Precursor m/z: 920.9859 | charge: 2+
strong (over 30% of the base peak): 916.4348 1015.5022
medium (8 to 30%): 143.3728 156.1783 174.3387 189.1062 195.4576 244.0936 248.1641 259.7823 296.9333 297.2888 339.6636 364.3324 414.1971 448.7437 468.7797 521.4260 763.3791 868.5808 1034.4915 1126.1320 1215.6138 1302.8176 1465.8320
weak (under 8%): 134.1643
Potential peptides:
#1 VADQVLSIVPTDEDAIR: 90%
Theoretical neutral mass: 1839.9578 Da | Precursor mass error: -0.3 ppm | Matched intensity: 45% | Bond coverage: 4 of 16
Fragment assignments:
  244.09 int DQ
  414.20 b4
  916.43 y8
  1015.50 y9
  1215.61 y11

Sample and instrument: The material is from Arabidopsis thaliana. Sample conditions: strain: Col-0; extract: anti-YFP co-immunoprecipitate. The protease used was trypsin. MS used: Q Exactive. The peak lists were processed by MaxQuant, which moves fragments of known charge to their 1+ m/z.